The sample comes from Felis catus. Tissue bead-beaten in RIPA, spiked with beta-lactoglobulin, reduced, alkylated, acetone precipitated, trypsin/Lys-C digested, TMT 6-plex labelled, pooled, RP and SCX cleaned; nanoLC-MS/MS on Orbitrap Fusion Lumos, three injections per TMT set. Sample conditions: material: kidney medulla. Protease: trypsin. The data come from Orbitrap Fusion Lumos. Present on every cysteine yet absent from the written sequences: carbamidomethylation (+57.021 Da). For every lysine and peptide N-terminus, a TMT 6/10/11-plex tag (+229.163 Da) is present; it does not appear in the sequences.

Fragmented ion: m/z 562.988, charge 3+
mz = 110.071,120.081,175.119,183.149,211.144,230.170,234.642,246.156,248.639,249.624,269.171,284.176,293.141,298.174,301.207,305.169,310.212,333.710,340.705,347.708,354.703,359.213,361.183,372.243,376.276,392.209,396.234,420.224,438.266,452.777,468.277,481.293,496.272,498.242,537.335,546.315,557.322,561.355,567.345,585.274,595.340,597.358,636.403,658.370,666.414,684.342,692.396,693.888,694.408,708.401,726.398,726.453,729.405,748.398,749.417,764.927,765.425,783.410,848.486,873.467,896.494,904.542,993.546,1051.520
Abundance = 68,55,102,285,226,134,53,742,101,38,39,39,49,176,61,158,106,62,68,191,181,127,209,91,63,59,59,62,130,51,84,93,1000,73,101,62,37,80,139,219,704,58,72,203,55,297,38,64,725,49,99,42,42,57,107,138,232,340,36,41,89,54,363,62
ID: EHVVPIVVSHN[+0.9840]AR
Probability correct: 0.99
Modified residues: deamidation on N11
Elemental formula: C72[13C]4H124N21[15N]O21
Intensity explained: 71%
Bonds covered: 12 of 12
Residues whose order the peaks leave open: none
Peak labels:
imm(H) 110.071
y(1) 175.119
PI-CO internal 183.149
PI internal 211.144
intact tag 230.170
y(2) 246.156
b(2)++ 248.639
y(4)++ 249.624
y(5)++ 293.141
b(3)++ 298.174
VPI internal 310.212
b(4)++ 347.708
b(1) 359.213
y(3) 361.183
y(7)++ 392.209
b(5)++ 396.234
b(6)++ 452.777
a(2) 468.277
b(2) 496.272
y(4) 498.242
a(3) 567.345
y(5) 585.274
b(3) 595.340
a(4) 666.414
y(6) 684.342
b(4) 694.408
y(7) 783.410
y(8) 896.494
b(6) 904.542
y(9) 993.546